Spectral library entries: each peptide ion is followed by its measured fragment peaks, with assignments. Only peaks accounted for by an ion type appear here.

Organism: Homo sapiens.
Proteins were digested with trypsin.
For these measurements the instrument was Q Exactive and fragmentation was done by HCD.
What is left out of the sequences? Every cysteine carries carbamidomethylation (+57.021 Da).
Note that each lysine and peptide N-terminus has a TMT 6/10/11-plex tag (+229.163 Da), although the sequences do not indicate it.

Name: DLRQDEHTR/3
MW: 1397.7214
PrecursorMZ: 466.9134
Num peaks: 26
158.093 75 y1-17
175.119 532 y1
221.103 52 internal HT-18
230.170 288 whole tag
239.113 31 internal HT
267.109 73 internal EH
276.165 155 y2
307.694 72 b3^2+
345.197 999 b1
413.226 166 y3
429.237 458 b5^2+
430.287 84 a2
458.281 178 b2
461.240 38 precursor-17^3+
493.758 163 b6^2+
513.279 68 internal LRQD
519.259 137 y8-17^2+
524.257 68 y4-18
527.773 731 y8^2+
542.270 244 y4
562.289 46 b7^2+
597.351 72 b3-17
603.809 48 b8-18^2+
657.293 147 y5
768.330 87 y6-17
785.358 135 y6
Reliability: firm

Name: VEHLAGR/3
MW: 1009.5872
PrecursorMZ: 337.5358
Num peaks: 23
157.108 14 y1-18
157.133 31 internal LA-28
158.093 269 y1-17
175.119 427 y1
185.129 13 internal LA
215.114 165 y2-17
223.156 28 internal HL-28
230.170 874 whole tag
232.141 111 y2
251.151 17 internal HL
267.110 17 internal EH
286.151 77 y3-17
298.173 109 b3^2+
301.244 262 a1
303.178 659 y3
329.239 448 b1
399.235 23 y4-17
416.262 408 y4
430.286 261 a2
458.281 999 b2
553.318 25 y5
567.347 93 a3
595.340 99 b3
Reliability: firm